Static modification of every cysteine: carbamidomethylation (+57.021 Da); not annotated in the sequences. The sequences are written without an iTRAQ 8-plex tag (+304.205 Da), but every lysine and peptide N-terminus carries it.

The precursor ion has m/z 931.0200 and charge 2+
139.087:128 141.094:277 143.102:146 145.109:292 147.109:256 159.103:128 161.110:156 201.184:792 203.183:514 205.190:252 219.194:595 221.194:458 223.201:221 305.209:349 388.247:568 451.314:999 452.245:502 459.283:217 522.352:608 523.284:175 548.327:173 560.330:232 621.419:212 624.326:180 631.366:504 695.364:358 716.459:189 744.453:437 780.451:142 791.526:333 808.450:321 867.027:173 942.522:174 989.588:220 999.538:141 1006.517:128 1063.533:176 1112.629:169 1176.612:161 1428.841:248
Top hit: M[+15.9949]ATAIM[+15.9949]DGLVAK, 99%
Calculated monoisotopic mass: 1860.0310 Da; Precursor mass error: -3.0 ppm; Explained intensity: 51%; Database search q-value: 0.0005; From protein: Pyrroline-5-carboxylate reductase (PHATRDRAFT_25379, B7FSS9); Residues: 23-34; Taxon: Phaeodactylum tricornutum
Peak assignments: 305.209 cleaved tag, 451.314 y(1), 452.245 b(1), 459.283 b(2)-CH4SO, 522.352 y(2), 523.284 b(2), 560.330 b(3)-CH4SO, 621.419 y(3), 624.326 b(3), 631.366 b(4)-CH4SO, 695.364 b(4), 744.453 b(5)-CH4SO, 780.451 a(5), 791.526 y(5), 808.450 b(5), 989.588 y(7)-CH4SO, 1006.517 b(7)-CH4SO, 1063.533 b(8)-CH4SO, 1176.612 b(9)-CH4SO

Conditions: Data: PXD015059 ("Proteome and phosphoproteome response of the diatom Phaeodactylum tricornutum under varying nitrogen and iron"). Sample organism: Phaeodactylum tricornutum. Sample details: material: cells. Digestion enzyme: trypsin. These spectra were measured on LTQ Orbitrap Velos.